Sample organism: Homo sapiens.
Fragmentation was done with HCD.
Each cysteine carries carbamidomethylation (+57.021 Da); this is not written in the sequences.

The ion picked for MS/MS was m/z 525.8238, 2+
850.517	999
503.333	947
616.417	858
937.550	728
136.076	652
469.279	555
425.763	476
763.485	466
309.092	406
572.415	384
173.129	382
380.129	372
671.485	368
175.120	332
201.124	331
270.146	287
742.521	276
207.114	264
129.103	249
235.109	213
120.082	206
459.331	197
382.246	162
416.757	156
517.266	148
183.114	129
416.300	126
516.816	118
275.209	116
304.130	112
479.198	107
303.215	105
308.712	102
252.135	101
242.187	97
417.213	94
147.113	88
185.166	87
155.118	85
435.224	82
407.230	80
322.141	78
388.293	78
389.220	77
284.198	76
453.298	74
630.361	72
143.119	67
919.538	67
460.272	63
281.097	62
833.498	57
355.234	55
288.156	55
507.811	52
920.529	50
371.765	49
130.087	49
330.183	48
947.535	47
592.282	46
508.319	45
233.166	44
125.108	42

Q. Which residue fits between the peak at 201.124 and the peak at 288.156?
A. Delta = 87.032; match: serine (S) (residue mass 87.032).

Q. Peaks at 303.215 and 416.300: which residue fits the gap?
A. The difference is 113.085, which corresponds to leucine or isoleucine (L/I), residue mass 113.084.

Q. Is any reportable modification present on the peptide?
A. Negative.

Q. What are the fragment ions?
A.
147.11	y1
303.22	y2
416.30	y3
503.33	y4
616.42	y5
308.71	y5 2+
763.49	y6
382.25	y6 2+
850.52	y7
425.76	y7 2+
937.55	y8
469.28	y8 2+
201.12	b2
288.16	b3
435.22	b4
129.10	y1-H2O
130.09	y1-NH3
833.50	y7-NH3
416.76	y7-H2O 2+
919.54	y8-H2O
920.53	y8-NH3
460.27	y8-H2O 2+
183.11	b2-H2O
270.15	b3-H2O
417.21	b4-H2O
173.13	a2
407.23	a4
516.82	p-H2O 2+
207.11	internal SF-CO
235.11	internal SF
304.13	internal SSF-H2O
322.14	internal SSF
120.08	imm F

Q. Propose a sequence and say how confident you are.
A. LSSFLSIRK (prob. 99%)

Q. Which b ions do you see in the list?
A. b2, b3 and b4.

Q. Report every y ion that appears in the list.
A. y1, y2, y3, y4, y5, y6, y7 and y8.

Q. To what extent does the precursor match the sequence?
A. Computed m/z 525.8189, giving +9.2 ppm error.